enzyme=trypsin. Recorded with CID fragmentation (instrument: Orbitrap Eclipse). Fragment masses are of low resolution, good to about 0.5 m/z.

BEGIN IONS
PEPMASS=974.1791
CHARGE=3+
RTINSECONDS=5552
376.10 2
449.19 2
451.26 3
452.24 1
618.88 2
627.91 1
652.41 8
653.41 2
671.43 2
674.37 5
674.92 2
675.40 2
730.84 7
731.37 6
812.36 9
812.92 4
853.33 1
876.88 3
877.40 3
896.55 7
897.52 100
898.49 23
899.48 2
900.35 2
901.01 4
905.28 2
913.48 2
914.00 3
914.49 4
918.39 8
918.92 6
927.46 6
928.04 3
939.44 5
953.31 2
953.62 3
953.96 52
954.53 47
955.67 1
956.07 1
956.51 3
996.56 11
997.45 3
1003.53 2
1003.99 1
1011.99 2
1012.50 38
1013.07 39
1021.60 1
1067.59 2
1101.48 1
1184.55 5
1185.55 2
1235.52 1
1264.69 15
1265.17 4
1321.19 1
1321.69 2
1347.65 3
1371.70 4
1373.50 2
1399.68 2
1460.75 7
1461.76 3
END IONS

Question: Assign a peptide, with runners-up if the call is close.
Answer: (tmtpro)-FTVPNGTYYLYETAVPEGYK(tmtpro)
Est. probability: 99%
Competing matches: none

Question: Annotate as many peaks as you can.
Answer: 451.26 y1, 652.41 b3, 671.43 y3, 812.36 b11++, 876.88 b12++, 897.52 y5, 898.49 y5 iso1, 927.46 b13++, 953.96 b14-H2O++, 996.56 y6, 997.45 y6 iso1, 1012.50 b15++, 1067.59 y7, 1347.65 b9

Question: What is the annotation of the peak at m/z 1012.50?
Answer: The identity of the m/z 1012.50 peak is b15++: the first 15 residues (FTVPNGTYYLYETAV), charge 2+.

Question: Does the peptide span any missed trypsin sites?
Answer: No missed sites.

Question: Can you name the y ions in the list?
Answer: y1, y3, y5, y6 and y7.

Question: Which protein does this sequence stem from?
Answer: SD-repeat containing protein B domain-containing protein (KY5_0206c, A0A291Q152), residues 900 to 919.